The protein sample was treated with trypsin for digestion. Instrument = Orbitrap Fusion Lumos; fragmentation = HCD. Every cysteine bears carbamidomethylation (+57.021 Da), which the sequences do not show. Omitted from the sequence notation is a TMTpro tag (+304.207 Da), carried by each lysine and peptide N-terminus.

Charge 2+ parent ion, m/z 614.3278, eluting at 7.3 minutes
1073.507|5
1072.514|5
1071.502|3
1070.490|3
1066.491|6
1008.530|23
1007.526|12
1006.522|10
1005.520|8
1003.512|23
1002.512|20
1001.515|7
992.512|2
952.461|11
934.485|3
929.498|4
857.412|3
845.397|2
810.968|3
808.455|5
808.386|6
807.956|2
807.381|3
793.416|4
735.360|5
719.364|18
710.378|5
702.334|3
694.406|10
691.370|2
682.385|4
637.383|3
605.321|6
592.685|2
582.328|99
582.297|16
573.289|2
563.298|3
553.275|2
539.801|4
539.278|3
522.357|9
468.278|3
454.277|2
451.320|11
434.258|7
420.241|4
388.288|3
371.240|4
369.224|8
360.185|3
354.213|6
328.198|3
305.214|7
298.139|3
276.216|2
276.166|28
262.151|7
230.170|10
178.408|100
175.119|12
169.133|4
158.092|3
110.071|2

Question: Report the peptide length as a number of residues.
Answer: Residue count: 7.

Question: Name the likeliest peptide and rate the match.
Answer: YNQM[+15.9949]PVR
Match confidence: fairly high

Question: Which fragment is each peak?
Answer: 175.119 -> y1, 371.240 -> y3, 468.278 -> b1, 710.378 -> b3, 857.412 -> b4, 158.092 -> y1-NH3, 354.213 -> y3-NH3, 454.277 -> y4-CH4SO, 793.416 -> b4-CH4SO, 682.385 -> a3, 582.328 -> p-CH4SO^2+, 605.321 -> p-H2O^2+, 305.214 -> whole tag